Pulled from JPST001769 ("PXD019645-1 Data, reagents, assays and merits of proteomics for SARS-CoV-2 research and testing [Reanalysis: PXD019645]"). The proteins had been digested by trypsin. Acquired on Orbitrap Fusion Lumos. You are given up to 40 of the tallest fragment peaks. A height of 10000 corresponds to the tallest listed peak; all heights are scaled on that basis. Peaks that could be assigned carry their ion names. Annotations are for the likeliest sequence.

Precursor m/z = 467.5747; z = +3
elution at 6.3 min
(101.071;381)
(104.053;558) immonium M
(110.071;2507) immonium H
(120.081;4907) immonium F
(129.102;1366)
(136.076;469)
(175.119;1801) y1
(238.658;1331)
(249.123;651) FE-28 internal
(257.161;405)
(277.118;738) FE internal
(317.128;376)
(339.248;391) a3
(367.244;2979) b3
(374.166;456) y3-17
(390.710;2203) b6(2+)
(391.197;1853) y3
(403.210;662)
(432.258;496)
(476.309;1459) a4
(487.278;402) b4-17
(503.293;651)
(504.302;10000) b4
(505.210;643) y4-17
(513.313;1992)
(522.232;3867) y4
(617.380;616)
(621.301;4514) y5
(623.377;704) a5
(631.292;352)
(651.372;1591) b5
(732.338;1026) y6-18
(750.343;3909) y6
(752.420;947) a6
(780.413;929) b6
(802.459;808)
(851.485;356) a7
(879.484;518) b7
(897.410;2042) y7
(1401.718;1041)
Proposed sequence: RPLHFEVMSER
Posterior probability: 0.99
Modifications: none
Chemical formula: C61H97N19O17S
Monoisotopic mass: 1399.7031 Da
Share of listed intensity explained: 83%
Bond coverage: 7 of 10
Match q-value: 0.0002